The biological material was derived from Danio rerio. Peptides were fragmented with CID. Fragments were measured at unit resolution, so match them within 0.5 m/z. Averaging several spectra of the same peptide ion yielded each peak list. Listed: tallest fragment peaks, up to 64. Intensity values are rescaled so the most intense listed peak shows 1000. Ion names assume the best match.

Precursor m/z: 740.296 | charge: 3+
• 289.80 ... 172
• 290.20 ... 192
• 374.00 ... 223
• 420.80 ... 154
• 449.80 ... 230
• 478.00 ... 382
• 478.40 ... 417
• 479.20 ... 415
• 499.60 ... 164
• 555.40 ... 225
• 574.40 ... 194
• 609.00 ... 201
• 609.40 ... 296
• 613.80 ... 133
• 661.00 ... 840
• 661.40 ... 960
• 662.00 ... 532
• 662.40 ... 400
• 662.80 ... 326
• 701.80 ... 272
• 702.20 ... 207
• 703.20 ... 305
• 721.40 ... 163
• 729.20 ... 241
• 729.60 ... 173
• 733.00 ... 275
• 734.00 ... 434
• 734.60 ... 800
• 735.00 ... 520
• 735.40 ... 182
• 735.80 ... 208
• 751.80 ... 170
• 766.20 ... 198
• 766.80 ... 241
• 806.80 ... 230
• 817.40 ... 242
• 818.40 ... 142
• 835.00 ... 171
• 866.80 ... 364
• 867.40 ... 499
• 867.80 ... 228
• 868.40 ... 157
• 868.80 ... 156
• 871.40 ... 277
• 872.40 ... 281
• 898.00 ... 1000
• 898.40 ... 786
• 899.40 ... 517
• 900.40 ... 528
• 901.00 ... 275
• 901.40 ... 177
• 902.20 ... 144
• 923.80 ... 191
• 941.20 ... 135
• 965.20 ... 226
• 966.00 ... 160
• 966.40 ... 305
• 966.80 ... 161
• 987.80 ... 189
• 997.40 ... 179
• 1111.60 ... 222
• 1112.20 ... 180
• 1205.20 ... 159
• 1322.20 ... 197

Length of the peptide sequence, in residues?
18 residues.

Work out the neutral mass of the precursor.
2217.866 Da. Working: subtract the proton mass 1.00728 from the m/z, then multiply by 3.

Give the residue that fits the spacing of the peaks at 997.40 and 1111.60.
Measured gap 114.20 versus residue mass 114.04: a match to asparagine (N).

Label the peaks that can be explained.
290.20 -> y2, 478.40 -> y4, 609.40 -> y5, 898.40 -> y7, 449.80 -> y7^2, 997.40 -> y8, 1111.60 -> y9, 701.80 -> y11^2, 766.20 -> y12^2, 866.80 -> y14^2, 923.80 -> y15^2, 987.80 -> y16^2, 574.40 -> b5, 817.40 -> b7, 661.40 -> b11^2, 871.40 -> b14^2, 721.40 -> y6-NH3, 734.60 -> precursor-H2O^3, 818.40 -> b7 M+1, 899.40 -> y7 M+1

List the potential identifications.
MIEISNEC[Carbamidomethyl]MNVC[Carbamidomethyl]EMGMDR, confident, 99%

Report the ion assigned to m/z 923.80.
m/z 923.80: y15^2, the last 15 residues (ISNECMNVCEMGMDR), charge 2+.

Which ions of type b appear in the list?
b5, b7, b11 and b14.

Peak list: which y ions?
y2, y4, y5, y7, y8, y9, y11, y12, y14, y15 and y16.